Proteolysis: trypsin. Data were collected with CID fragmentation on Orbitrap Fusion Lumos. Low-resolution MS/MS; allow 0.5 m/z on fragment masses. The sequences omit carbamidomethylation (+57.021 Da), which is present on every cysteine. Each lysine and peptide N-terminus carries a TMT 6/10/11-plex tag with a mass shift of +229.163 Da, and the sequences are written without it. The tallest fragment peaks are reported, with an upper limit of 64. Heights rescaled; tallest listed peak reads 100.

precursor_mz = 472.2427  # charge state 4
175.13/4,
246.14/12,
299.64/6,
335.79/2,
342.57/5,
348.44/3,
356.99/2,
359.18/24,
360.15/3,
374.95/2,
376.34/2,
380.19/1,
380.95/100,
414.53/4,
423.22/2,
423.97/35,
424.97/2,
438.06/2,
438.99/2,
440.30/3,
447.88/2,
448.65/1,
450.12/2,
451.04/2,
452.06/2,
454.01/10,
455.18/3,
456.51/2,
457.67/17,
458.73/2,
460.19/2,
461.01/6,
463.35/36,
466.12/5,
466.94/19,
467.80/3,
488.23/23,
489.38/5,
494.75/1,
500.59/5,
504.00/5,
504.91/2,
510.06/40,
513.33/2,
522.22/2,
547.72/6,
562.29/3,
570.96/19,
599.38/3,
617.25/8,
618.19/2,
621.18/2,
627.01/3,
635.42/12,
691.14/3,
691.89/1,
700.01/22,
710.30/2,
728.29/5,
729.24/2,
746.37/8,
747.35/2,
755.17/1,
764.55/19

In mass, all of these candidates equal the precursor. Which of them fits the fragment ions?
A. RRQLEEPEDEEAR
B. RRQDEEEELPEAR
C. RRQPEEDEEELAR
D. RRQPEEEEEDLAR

The answer is C.

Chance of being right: 0.99
Annotated peaks: 175.13 is y1, 246.14 is y2, 359.18 is y3, 360.15 is y3 isotope, 380.95 is b7+++, 423.97 is b8+++, 466.94 is b9+++, 488.23 is y4, 489.38 is y4 isotope, 510.06 is b10+++, 513.33 is b6++, 570.96 is b7++, 617.25 is y5, 618.19 is y5 isotope, 635.42 is b8++, 700.01 is b9++, 728.29 is y6-H2O, 729.24 is y6-H2O isotope, 746.37 is y6, 747.35 is y6 isotope, 764.55 is b10++